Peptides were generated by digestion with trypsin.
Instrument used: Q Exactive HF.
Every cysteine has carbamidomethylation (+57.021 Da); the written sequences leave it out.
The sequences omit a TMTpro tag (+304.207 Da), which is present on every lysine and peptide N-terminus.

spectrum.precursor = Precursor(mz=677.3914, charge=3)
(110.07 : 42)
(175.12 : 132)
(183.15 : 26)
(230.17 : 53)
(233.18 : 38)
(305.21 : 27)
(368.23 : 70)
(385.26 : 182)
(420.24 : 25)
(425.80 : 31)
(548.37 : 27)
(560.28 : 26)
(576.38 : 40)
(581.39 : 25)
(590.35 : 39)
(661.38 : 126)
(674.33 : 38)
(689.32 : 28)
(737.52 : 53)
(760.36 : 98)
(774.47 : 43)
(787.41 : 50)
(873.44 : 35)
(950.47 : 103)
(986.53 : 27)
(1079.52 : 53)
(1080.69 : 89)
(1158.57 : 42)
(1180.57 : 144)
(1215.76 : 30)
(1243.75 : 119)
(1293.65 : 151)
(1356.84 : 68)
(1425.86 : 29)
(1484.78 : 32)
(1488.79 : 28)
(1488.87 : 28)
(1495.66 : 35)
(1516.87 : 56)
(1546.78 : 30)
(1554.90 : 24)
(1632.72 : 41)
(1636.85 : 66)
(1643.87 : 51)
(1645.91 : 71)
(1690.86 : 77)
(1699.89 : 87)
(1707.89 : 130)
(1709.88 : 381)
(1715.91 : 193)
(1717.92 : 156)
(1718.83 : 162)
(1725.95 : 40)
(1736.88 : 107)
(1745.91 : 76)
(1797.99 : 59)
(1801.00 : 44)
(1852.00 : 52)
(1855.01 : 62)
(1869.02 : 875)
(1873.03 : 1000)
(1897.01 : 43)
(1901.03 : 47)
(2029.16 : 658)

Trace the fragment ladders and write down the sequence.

The precursor appears at m/z 677.3914 with charge 3+; its neutral mass is 2029.152 Da.

y ladder, starting at 19.018 for water plus a proton, read from the C-terminus:
y1 175.12: +156.10 = R
y3 385.26: +210.14 = a gap that fits L/I + P (order open)
y5 674.33: +289.07 = a gap that fits C(+57.02) + E (order open)
y6 787.41: +113.08 = L/I
y7 950.47: +163.06 = Y
y8 1079.52: +129.05 = E
y9 1180.57: +101.05 = T
y10 1293.65: +113.08 = L/I
End of the y ladder to MH+: 736.51 = K(+304.21) with the terminal +304.21

Reading the b ions from the N-terminus, with a proton (1.007) as the start:
b1 737.52: +736.51 = K(+304.21) with the terminal +304.21
b(n) 1080.69: +343.17 = an unresolved gap
b(n) 1243.75: +163.06 = Y
b(n) 1356.84: +113.09 = L/I
b(n) 1516.87: +160.03 = C(+57.02)
b(n) 1645.91: +129.04 = E
End of the b ladder to MH+ - H2O: 366.24 = an unresolved gap

These singly charged ions give only part of the sequence: KLTEYLCE[210.14 Da]R. Any L could be I.

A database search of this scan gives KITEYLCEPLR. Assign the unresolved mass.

PL weighs 210.137, for the gap of 210.14.
The whole peptide comes to 2029.153 Da, against 2029.152 measured.

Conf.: 99%
Fragment ions: y1 175.12 | whole tag 305.21 | y3-NH3 368.23 | y3 385.26 | b2²⁺ 425.80 | y5 674.33 | b1 737.52 | y6 787.41 | y7 950.47 | y8 1079.52 | b4 1080.69 | y9 1180.57 | a5 1215.76 | b5 1243.75 | y10 1293.65 | b6 1356.84 | a7 1488.87 | b7 1516.87 | b8 1645.91